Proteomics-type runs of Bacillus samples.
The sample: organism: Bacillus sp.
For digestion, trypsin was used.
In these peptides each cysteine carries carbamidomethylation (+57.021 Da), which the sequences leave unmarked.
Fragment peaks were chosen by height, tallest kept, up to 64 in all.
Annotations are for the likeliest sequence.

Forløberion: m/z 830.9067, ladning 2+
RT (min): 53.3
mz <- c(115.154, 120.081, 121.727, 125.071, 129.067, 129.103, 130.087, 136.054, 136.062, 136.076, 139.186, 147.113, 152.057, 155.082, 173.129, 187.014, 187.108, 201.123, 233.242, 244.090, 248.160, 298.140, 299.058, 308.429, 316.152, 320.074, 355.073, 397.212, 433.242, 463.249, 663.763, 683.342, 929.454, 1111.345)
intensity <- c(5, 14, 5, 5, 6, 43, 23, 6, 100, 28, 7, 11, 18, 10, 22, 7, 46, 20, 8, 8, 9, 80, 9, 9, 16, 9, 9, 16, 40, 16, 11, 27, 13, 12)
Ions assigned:
Imm-F	120.08
y1-H2O	129.10
y1-NH3	130.09
Imm-Y	136.08
y1	147.11
VT-CO internal	173.13
a2	187.11
VT internal	201.12
y2	248.16
b3-H2O	298.14
b3	316.15
b4-H2O	397.21
y4	463.25
y6	683.34
Best hit: DVTVESTFVGYSQTK (confidence 0.90)
Mods: none
Molecular formula: C73H113N17O27
Theoretical neutral mass: 1659.7992 Da
Cleavages seen: 5 of 14
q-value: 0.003
Neutral mass: 1659.799 Da
Residues whose order the peaks leave open: D1-T3, V4-V9, G10-Y11, S12-Q13